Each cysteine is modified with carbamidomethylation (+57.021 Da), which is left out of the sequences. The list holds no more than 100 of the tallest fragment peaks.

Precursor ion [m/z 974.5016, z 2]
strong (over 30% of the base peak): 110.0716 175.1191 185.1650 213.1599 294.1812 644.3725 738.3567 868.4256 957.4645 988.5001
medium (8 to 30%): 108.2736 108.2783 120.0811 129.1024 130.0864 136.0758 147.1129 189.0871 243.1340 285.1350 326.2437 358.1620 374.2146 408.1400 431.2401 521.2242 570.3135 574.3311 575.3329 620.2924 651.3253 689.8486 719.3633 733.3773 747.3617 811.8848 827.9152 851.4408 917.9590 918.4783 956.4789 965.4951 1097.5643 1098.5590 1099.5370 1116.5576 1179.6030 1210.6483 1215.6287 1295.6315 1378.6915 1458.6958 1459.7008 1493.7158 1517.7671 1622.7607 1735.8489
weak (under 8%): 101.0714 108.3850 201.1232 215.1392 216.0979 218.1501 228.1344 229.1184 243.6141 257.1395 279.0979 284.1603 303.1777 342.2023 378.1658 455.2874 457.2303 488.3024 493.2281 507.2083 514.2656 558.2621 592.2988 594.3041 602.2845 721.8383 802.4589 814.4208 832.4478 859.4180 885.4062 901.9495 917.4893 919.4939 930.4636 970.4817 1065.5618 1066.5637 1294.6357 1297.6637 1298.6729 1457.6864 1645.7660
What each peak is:
147.1129	y1
294.1812	y2
431.2401	y3
594.3041	y4
651.3253	y5
738.3567	y6
851.4408	y7
988.5001	y8
1116.5576	y9
1215.6287	y10
1378.6915	y11
689.8486	y11(2+)
1493.7158	y12
747.3617	y12(2+)
1622.7607	y13
811.8848	y13(2+)
1735.8489	y14
868.4256	y14(2+)
917.9590	y15(2+)
213.1599	b2
326.2437	b3
455.2874	b4
570.3135	b5
733.3773	b6
832.4478	b7
1097.5643	b9
1210.6483	b10
1517.7671	b13
827.9152	b14(2+)
129.1024	y1-18
130.0864	y1-17
970.4817	y8-18
1099.5370	y9-17
859.4180	y14-18(2+)
185.1650	a2
965.4951	precursor-18(2+)
201.1232	int LS
215.1392	int IE-28
228.1344	int VQ
243.1340	int IE
257.1395	int HF-28
279.0979	int DY
285.1350	int HF
342.2023	int VIE
358.1620	int IED
378.1658	int DYV
408.1400	int EDY
457.2303	int VIED
507.2083	int EDYV
521.2242	int IEDY
101.0714	immonium Q
110.0716	immonium H
120.0811	immonium F
136.0758	immonium Y
Interpretation: IVIEDYVQHLSGYHFK
Conf.: 99%
PTMs: none
Formula: C92H134N22O25
Calculated monoisotopic mass: 1946.9890 Da
Share of listed intensity explained: 65%
Bond coverage: 15 of 15
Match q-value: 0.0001

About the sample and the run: The specimen is from Mus musculus. Sample details: strain: T. gondii ME49 expressing GFP and luciferase; material: bone marrow-derived dendritic cells; treatment: Toxoplasma gondii infection; time: 2 h post-infection. The digestion used trypsin. Recorded with HCD fragmentation (instrument: Q Exactive HF).